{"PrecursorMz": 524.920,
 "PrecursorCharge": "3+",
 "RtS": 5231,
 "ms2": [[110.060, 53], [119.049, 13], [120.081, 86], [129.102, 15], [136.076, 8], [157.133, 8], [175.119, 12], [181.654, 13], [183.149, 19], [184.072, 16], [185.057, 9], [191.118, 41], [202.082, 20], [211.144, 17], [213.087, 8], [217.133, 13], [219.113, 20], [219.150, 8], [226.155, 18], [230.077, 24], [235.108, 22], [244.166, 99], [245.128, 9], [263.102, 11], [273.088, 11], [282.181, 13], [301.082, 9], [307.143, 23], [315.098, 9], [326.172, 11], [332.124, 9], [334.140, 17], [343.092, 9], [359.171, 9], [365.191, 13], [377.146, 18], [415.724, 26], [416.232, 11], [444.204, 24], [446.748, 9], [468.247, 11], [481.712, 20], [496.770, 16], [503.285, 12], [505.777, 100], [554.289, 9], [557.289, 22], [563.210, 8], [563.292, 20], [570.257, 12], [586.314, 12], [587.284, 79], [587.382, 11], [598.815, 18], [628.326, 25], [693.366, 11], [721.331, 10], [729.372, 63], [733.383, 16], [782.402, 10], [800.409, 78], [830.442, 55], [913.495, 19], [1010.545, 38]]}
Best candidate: NDFADPLATALHC(cam)K 99%
Modifications: carbamidomethylation on C13; Molecular formula: C68H105N19O22S; Intensity explained: 57%; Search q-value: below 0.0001; Protein match: Mycocyclosin synthase (cyp121, P9WPP7); Location: 135-148; Organism: Mycobacterium tuberculosis; Precursor neutral mass: 1571.738 Da; Order not shown by the fragments: N1-D2, C13-K14
Interpreted peaks:
ion	m/z
y9++	505.777
imm F	120.081
y7	800.409
y6	729.372
int FA-CO	191.118
y9	1010.545
y5	628.326
y3	444.204
b2	230.077
y2	307.143
int DF-CO	235.108
y4	557.289
y10++	563.292
a2	202.082
int FA	219.113
int PL-CO	183.149
y8	913.495
b3	377.146
y11++	598.815
int PL	211.144
int DFA	334.140
y9-H2O++	496.770
y1-H2O	129.102
y6++	365.191
int PLA	282.181
int DF	263.102
int DPL	326.172
y7-H2O	782.402
y10-H2O++	554.289
b5	563.210
int DP	213.087

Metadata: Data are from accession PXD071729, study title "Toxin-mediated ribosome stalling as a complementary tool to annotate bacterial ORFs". The sample was sourced from Mycobacterium tuberculosis H37Rv. The digest was prepared with trypsin. Instrument: Orbitrap Eclipse.